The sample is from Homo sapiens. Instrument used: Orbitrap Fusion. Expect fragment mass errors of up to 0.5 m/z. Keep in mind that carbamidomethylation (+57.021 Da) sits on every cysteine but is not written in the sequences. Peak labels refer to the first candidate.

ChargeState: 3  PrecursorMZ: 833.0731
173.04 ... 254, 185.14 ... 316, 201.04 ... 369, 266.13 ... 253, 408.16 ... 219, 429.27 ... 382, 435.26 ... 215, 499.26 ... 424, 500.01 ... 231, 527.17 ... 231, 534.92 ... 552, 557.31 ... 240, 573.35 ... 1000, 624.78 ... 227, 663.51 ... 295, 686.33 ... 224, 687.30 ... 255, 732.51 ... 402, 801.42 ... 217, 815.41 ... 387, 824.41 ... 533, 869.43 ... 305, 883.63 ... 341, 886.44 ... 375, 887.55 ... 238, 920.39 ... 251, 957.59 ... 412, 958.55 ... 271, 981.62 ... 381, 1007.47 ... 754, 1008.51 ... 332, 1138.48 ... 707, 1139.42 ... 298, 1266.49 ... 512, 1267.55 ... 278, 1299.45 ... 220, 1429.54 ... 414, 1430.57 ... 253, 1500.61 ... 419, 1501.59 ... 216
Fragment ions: 185.14 y1 | 408.16 b4 | 429.27 y3 | 435.26 b8(2+) | 499.26 b9(2+) | 534.92 b10(2+) | 557.31 y4 | 624.78 y10-H2O(2+) | 686.33 y5 | 732.51 b7 | 869.43 b8 | 883.63 y14(2+) | 920.39 y7 | 981.62 y16(2+) | 1007.47 y8 | 1008.51 y8+i | 1138.48 y9 | 1139.42 y9+i | 1266.49 y10 | 1267.55 y10+i | 1429.54 y11 | 1430.57 y11+i | 1500.61 y12 | 1501.59 y12+i
Assignment: K(+8.01)AEAQPVHQAYQMSSFEQPFR(+10.01)
Estimated confidence: 0.99
Other contenders: none
Modifications: a heavy SILAC label on K1 and a heavy SILAC label on R21
Formula: C98[13C]12H163N25[15N]6O33S
Calculated monoisotopic mass: 2496.1975 Da
Precursor mass error: -0.0 ppm
Intensity explained: 61%
Taxon: Homo sapiens